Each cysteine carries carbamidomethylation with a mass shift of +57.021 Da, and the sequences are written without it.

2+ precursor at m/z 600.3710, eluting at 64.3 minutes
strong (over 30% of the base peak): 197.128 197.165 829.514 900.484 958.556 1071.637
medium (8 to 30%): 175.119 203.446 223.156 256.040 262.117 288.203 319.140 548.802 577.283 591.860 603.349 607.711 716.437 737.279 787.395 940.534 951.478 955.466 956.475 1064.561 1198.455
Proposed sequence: KIELIQSQLK, probability 99%
PTMs: none; Molecular formula: C54H98N14O16; Calculated mass: 1198.7285 Da; Precursor mass error: -0.9 ppm; Explained intensity: 39%; Cleavages seen: 6 of 9; Organism: Aquifex aeolicus; Measured neutral mass: 1198.727 Da; Order not shown by the fragments: Q6-Q8, L9-K10
What each peak is: {"958.556": "y8", "1071.637": "y9", "829.514": "y7", "940.534": "b8", "591.860": "precursor-17^2", "716.437": "y6", "603.349": "y5"}

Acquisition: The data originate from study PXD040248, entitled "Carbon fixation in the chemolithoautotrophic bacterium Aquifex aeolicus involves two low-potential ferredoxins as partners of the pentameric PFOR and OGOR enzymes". The sample material stems from Aquifex aeolicus. The sample: strain: VF5; material: cells; medium: SME mineral medium with H2/CO2 and thiosulfate; time: late exponential phase; extract: soluble fraction. The peptides come from proteins digested with trypsin. Fragment spectra were generated by HCD and measured on Q Exactive.